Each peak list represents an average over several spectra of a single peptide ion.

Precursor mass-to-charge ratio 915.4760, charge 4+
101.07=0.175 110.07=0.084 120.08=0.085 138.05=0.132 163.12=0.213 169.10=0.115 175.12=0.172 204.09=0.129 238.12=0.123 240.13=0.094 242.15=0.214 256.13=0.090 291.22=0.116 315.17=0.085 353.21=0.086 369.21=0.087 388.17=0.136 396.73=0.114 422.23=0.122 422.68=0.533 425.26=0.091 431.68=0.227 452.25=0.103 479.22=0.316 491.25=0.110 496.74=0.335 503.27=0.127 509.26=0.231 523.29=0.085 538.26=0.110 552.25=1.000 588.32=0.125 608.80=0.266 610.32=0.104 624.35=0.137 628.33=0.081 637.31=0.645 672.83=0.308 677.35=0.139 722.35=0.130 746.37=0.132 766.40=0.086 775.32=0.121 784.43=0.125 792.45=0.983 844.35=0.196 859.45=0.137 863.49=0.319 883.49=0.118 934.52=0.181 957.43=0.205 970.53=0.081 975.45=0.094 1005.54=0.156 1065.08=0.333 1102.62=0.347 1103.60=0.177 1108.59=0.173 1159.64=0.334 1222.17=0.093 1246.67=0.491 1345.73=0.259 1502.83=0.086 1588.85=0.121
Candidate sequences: {"(+144.10)-AHSS(+79.97)PASLQLGAVSPGTLTASGVVSGPAAAPAAQHLR": "50%", "(+144.10)-AHS(+79.97)SPASLQLGAVSPGTLTASGVVSGPAAAPAAQHLR": "45%"}
The site of the modification is ambiguous.
From protein: Transcriptional coactivator YAP1 (Yap1, P46938)
Protein positions: 110-146
Species: Mus musculus
Annotation (best match):
| m/z | ion |
|---|---|
| 552.25 | b9 2+ |
| 792.45 | y7 |
| 637.31 | b11 2+ |
| 422.68 | b7-H2O 2+ |
| 1246.67 | y13 |
| 1102.62 | y11 |
| 1159.64 | y12 |
| 1065.08 | y23 2+ |
| 863.49 | y8 |
| 479.22 | b8-H2O 2+ |
| 672.83 | b12 2+ |
| 608.80 | b10 2+ |
| 1345.73 | y14 |
| 509.26 | b4-H3PO4 |
| 431.68 | b7 2+ |
| 242.15 | internal LQ |
| 957.43 | b8-H2O |
| 844.35 | b7-H2O |
| 934.52 | y9 |
| 101.07 | imm Q |
| 1108.59 | y24 2+ |
| 175.12 | y1 |
| 677.35 | b6-H3PO4 |
| 624.35 | y5 |
| 388.17 | b6 2+ |
| 722.35 | b13 2+ |
| 588.32 | b11-H3PO4 2+ |
| 238.12 | internal PAS-H2O |
| 422.23 | b3-H2O |
| 775.32 | b6 |
| 1588.85 | y17 |
| 169.10 | internal PA |
| 396.73 | y7 2+ |
| 975.45 | b8 |
| 240.13 | internal PAA |
| 1222.17 | y27 2+ |
| 425.26 | y3 |
| 256.13 | internal PAS |
| 369.21 | internal PASL |
| 353.21 | b2 |
| 315.17 | internal GAVS |
| 110.07 | imm H |

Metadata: Source organism: Mus musculus. Fragmentation technique: HCD.